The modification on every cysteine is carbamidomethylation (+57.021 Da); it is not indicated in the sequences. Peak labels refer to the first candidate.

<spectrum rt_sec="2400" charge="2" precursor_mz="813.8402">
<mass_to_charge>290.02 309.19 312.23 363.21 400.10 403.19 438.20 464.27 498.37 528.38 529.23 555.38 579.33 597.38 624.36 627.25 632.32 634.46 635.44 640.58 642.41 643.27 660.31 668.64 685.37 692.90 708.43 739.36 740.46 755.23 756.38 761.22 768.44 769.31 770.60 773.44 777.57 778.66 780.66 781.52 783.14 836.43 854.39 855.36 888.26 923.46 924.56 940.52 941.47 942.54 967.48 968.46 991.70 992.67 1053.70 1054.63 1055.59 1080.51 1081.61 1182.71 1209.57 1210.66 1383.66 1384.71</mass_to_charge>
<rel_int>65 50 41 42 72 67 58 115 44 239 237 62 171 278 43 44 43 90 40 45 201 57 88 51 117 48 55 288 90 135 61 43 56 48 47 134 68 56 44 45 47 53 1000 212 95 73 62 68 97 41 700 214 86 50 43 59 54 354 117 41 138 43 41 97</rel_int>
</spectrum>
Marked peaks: {"363.21": "y3", "464.27": "y4", "579.33": "y5", "739.36": "y6", "854.39": "y7", "967.48": "y8", "1080.51": "y9", "1209.57": "y10", "685.37": "y11++", "660.31": "b6", "773.44": "b7", "836.43": "y7-H2O", "400.10": "b4-H2O", "642.41": "b6-H2O", "632.32": "a6", "740.46": "y6 isotope", "855.36": "y7 isotope", "968.46": "y8 isotope", "1081.61": "y9 isotope", "1210.66": "y10 isotope"}
Ranking:
1. EGACELLDCDTSTR - 0.99
Mods: only the fixed ones; Molecular formula: C62H103N19O28S2; Theoretical neutral mass: 1625.6661 Da; Cleavages seen: 9 of 13; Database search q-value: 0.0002; Species: Saccharomyces cerevisiae

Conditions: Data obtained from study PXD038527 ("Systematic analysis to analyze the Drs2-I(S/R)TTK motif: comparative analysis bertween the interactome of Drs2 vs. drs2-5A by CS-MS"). The sample was taken from Saccharomyces cerevisiae. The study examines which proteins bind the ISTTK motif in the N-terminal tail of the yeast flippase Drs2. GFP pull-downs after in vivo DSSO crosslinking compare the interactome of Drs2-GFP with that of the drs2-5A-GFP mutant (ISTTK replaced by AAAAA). Sample details: material: cells; treatment: DSSO crosslinking 2.5 mM; extract: GFP-Trap pull-down. Protease used: trypsin. Precursors were fragmented using CID; instrument: LTQ Orbitrap Velos. Low-resolution MS/MS; allow 0.5 m/z on fragment masses.